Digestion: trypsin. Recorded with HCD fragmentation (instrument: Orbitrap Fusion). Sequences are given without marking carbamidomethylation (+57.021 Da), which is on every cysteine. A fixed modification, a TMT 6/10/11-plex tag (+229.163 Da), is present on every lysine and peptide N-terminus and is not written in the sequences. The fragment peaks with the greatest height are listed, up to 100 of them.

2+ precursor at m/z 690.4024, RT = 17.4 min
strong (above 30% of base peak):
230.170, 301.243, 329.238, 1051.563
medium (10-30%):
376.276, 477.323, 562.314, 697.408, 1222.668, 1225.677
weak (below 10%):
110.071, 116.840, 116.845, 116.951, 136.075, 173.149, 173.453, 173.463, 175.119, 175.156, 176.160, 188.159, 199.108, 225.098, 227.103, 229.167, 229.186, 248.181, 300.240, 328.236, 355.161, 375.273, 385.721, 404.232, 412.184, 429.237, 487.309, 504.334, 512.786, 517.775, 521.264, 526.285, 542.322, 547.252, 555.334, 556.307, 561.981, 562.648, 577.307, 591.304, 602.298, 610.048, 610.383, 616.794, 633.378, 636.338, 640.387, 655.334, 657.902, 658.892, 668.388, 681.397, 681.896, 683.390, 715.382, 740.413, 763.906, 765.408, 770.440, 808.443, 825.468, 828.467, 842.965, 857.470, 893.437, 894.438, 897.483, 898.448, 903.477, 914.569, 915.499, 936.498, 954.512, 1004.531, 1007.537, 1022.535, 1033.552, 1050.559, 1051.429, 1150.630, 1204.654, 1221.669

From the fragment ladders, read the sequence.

The uncharged mass of the precursor at m/z 690.4024 (2+) is 1378.790 Da.

y ladder, starting at 19.018 for water plus a proton, read from the C-terminus:
y1 376.276: +357.258 = K(+229.16)
y2 477.323: +101.047 = T
y3 640.387: +163.064 = Y
y4 697.408: +57.021 = G
y5 825.468: +128.060 = Q
y6 954.512: +129.044 = E
y7 1051.563: +97.051 = P
Going from the last y ion to the whole peptide (MH+): 328.23 = V with the terminal +229.16

b ions, from the N-terminus, starting at a proton (1.007):
b1 329.238: +328.231 = V with the terminal +229.16
b3 555.334: +226.096 = possibly E + P (order not shown)
b4 683.390: +128.056 = Q
b5 740.413: +57.023 = G
b6 903.477: +163.064 = Y
b7 1004.531: +101.054 = T
End of the b ladder to MH+ - H2O: 357.26 = K(+229.16)

The peptide comes out as VPEQGYTK, calculated mass 1378.786 Da.

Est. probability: 0.99
Explained peaks:
y7	1051.563
b1	329.238
tag ion	230.170
a1	301.243
y1	376.276
y2	477.323
y4	697.408
y5	825.468
y7²⁺	526.285
y6	954.512
y3	640.387
b3	555.334
y5-NH3	808.443
y7-H2O	1033.552
prec-H2O²⁺+i	681.896
prec-H2O²⁺	681.397
internal-PE	227.103
b4	683.390
internal-PEQ	355.161
b6	903.477
y7-NH3²⁺	517.775
b7	1004.531
y5-H2O²⁺	404.232
internal-PE-CO	199.108
b5	740.413
y6-H2O	936.498
internal-PEQG	412.184
imm. Y	136.075